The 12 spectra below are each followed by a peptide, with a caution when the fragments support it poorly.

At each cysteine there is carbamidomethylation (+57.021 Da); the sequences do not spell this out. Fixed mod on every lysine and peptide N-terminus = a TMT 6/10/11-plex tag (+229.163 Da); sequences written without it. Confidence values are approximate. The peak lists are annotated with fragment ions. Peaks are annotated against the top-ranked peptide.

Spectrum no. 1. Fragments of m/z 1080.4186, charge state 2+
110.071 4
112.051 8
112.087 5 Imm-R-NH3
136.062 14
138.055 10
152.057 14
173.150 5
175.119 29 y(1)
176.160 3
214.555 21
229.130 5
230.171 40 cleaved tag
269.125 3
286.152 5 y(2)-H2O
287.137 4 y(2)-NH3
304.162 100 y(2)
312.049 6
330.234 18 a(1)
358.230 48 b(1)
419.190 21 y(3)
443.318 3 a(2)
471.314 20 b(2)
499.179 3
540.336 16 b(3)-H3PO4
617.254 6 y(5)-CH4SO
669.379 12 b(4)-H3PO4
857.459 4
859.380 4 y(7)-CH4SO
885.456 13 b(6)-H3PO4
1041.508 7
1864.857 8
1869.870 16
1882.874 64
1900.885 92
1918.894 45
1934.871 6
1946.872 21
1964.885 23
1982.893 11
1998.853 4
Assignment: QLS[Phospho]ESESS[Phospho]LEM[Oxidation]DDER (0.45) / QLS[Phospho]ESES[Phospho]SLEM[Oxidation]DDER (0.45)
Too few site-determining ions to place the modification firmly.

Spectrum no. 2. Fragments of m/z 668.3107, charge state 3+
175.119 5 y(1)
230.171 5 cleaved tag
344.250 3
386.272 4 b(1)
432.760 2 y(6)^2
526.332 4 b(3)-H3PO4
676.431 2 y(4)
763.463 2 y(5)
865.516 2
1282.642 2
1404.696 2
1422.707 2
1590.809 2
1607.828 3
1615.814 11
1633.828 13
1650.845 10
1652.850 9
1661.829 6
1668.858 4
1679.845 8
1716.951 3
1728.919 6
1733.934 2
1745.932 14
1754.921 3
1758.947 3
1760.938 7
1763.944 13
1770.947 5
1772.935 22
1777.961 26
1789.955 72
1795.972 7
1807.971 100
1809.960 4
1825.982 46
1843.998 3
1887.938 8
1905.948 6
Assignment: RAS[Phospho]CTSS[Phospho]TSGSKR (0.20) / RAS[Phospho]CTS[Phospho]STSGSKR (0.20) / RAS[Phospho]CT[Phospho]SSTSGSKR (0.15) / RASCTS[Phospho]S[Phospho]TSGSKR (0.10)
Too few site-determining ions to place the modification firmly.

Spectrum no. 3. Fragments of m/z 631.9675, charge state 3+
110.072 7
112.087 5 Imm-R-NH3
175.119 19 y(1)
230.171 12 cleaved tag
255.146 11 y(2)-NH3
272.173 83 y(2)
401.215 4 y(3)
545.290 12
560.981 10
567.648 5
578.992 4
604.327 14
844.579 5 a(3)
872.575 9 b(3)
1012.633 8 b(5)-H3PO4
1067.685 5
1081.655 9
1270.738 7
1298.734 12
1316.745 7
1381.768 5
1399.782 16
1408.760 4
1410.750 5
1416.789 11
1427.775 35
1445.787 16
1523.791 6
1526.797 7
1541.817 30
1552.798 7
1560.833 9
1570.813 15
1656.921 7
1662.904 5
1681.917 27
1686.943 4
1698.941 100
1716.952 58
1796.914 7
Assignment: RKEAS[Phospho]S[Phospho]SEEPR (0.45) / RKEAS[Phospho]SS[Phospho]EEPR (0.25) / RKEASS[Phospho]S[Phospho]EEPR (0.25)
Too few site-determining ions to place the modification firmly.

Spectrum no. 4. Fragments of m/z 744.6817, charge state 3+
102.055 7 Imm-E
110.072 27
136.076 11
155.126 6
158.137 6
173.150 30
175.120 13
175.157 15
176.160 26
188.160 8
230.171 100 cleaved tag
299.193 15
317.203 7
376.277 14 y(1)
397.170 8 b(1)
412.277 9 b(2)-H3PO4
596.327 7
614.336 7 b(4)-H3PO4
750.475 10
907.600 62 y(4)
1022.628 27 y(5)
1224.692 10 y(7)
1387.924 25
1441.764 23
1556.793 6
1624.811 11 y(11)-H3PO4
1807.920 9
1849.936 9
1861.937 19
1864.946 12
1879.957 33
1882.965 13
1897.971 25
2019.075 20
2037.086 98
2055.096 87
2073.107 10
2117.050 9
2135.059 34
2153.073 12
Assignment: S[Phospho]LSDS[Phospho]ESDDSKSK (0.85) / S[Phospho]LSDSES[Phospho]DDSKSK (0.05) / SLS[Phospho]DS[Phospho]ESDDSKSK (0.05)
Too few site-determining ions to place the modification firmly.
Theoretical neutral mass: 2231.0216 Da; Precursor mass error: +0.7 ppm; Explained intensity: 29%; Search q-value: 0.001

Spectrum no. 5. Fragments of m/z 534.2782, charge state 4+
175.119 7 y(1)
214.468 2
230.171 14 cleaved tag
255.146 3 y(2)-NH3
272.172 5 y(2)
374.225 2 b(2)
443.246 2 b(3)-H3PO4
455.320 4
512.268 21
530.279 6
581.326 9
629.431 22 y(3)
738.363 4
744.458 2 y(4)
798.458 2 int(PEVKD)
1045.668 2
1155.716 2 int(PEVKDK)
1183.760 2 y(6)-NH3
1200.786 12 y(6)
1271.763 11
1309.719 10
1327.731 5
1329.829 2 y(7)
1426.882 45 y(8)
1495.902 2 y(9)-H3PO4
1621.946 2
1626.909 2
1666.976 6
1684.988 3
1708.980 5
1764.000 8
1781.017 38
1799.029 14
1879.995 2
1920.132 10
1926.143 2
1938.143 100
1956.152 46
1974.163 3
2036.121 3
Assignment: SGS[Phospho]S[Phospho]PEVKDKPR (0.90) / S[Phospho]GSS[Phospho]PEVKDKPR (0.05)
Too few site-determining ions to place the modification firmly.
Theoretical neutral mass: 2133.0841 Da; Precursor mass error: -0.2 ppm; Explained intensity: 28%; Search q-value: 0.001

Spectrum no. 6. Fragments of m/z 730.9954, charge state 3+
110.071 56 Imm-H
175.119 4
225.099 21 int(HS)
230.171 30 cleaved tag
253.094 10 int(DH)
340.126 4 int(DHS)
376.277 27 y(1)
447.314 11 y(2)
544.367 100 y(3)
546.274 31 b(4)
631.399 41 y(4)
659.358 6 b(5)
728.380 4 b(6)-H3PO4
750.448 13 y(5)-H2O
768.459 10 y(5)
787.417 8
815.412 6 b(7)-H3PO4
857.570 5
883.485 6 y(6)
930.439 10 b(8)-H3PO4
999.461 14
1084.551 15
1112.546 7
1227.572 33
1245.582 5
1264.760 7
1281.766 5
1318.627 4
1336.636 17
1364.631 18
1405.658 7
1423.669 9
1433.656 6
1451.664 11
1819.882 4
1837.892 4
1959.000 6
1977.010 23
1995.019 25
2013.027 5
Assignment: GSGDIS[Phospho]SDS[Phospho]IDHSPAK (0.65) / GSGDISS[Phospho]DS[Phospho]IDHSPAK (0.35)
Too few site-determining ions to place the modification firmly.

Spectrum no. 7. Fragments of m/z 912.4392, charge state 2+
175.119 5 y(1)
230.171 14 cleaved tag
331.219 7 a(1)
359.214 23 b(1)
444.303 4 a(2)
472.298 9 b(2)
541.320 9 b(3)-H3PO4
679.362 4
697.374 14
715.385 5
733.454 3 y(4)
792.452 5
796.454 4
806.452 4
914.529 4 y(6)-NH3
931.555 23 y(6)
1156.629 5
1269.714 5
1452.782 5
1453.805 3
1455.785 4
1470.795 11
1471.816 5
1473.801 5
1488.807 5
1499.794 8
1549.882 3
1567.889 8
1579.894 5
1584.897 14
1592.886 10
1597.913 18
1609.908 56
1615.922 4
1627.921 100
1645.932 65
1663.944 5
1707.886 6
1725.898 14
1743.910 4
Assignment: EIS[Phospho]SS[Phospho]PTSKNR (0.60) / EISS[Phospho]S[Phospho]PTSKNR (0.20) / EIS[Phospho]S[Phospho]SPTSKNR (0.20)
Too few site-determining ions to place the modification firmly.

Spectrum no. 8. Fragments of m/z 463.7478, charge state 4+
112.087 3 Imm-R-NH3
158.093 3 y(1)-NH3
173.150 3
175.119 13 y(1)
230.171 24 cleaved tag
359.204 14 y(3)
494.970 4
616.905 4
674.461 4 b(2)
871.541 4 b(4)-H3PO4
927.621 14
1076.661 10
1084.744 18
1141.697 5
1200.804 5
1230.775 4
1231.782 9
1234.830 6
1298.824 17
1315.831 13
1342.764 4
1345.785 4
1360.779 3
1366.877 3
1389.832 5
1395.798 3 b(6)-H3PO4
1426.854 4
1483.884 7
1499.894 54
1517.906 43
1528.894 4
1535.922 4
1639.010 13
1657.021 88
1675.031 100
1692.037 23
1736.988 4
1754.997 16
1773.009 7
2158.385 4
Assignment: SKQS[Phospho]KS[Phospho]PSR (0.85)
Theoretical neutral mass: 1850.9625 Da; Precursor mass error: -0.2 ppm; Explained intensity: 12%

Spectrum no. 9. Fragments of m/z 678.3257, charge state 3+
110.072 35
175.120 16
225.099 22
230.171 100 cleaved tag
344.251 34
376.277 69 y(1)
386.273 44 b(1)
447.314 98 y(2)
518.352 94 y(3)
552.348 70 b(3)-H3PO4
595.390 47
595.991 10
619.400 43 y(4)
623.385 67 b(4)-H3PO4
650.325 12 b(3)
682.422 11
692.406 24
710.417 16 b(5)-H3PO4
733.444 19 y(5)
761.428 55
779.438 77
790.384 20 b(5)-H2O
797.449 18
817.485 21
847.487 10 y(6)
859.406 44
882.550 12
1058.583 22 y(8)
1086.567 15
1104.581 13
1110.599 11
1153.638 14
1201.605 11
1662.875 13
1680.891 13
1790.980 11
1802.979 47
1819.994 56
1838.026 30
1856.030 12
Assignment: RPS[Phospho]ASS[Phospho]PNNNTAAK (0.85) / RPSAS[Phospho]S[Phospho]PNNNTAAK (0.15)
Too few site-determining ions to place the modification firmly.
Theoretical neutral mass: 2031.9546 Da; Precursor mass error: +0.3 ppm; Explained intensity: 51%

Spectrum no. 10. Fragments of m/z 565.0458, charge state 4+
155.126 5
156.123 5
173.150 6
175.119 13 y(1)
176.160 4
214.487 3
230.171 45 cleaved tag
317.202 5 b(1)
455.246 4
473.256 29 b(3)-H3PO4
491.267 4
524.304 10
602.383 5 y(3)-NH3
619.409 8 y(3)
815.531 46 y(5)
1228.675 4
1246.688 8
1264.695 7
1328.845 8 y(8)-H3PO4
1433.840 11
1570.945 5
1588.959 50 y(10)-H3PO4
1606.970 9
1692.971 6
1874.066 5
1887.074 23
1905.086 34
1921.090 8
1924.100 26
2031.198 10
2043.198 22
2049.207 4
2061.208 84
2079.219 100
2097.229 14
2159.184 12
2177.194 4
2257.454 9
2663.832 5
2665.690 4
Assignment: SSS[Phospho]PYSKS[Phospho]PVSKR (0.60) / SSSPY[Phospho]SKS[Phospho]PVSKR (0.15) / SS[Phospho]SPYSKS[Phospho]PVSKR (0.10) / SSSPYS[Phospho]KS[Phospho]PVSKR (0.05)
Too few site-determining ions to place the modification firmly.

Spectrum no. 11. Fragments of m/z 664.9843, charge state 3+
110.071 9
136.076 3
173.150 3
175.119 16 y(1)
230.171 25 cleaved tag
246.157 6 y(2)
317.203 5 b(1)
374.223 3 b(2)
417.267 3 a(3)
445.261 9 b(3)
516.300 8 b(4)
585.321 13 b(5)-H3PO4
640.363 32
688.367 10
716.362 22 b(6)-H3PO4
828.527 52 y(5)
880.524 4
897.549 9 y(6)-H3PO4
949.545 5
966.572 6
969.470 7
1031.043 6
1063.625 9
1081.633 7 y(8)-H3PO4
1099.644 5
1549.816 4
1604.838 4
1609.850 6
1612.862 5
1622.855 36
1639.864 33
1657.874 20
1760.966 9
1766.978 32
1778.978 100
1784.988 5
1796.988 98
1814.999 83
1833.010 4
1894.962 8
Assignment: SGAAS[Phospho]MPSS[Phospho]PKQAR (0.95)
Theoretical neutral mass: 1991.9307 Da; Precursor mass error: +0.2 ppm; Explained intensity: 25%

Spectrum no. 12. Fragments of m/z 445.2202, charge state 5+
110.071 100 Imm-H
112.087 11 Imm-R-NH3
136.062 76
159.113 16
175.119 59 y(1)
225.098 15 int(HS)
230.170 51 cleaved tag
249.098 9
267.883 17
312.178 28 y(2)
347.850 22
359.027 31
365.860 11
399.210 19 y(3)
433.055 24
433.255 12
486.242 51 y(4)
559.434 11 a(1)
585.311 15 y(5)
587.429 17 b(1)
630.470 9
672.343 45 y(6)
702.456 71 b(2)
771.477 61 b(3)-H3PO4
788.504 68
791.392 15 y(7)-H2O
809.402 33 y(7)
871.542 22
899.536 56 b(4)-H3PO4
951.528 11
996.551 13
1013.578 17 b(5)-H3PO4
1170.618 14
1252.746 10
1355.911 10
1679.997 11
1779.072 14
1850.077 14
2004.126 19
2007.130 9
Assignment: KDS[Phospho]QNSSQHSVSSHR (0.80) / KDSQNSS[Phospho]QHSVSSHR (0.10) / KDSQNS[Phospho]SQHSVSSHR (0.10)
Too few site-determining ions to place the modification firmly.

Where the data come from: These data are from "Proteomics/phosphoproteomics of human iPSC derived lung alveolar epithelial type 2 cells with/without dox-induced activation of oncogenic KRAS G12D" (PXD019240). The sample material stems from Homo sapiens. Proteolysis was carried out with trypsin. Source instrument: Q Exactive HF-X. Note that fragments of known charge are reported as if singly charged.